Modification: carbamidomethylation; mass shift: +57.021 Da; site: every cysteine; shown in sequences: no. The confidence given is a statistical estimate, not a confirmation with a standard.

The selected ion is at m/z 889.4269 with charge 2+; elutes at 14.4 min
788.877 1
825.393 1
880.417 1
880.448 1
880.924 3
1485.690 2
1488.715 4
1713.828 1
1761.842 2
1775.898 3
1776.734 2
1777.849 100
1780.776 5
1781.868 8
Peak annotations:
y7: 825.393
p-H2O++: 880.417
p-NH3++: 880.924
y13: 1488.715
p: 1777.849
Leading candidate: TTSPVHTTQTFVDMGR (confidence 60%); alternatively something unlisted (confidence 40%)

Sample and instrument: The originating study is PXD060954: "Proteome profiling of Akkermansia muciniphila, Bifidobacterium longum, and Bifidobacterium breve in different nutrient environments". The sample was obtained from Akkermansia muciniphila ATCC BAA-835. Sample details: strain: ATCC BAA-835; treatment: monoculture; medium: BHI base medium; material: cell pellet; time: 24 h. Proteins were cut into peptides with trypsin. Mass spectrometer used: timsTOF Pro.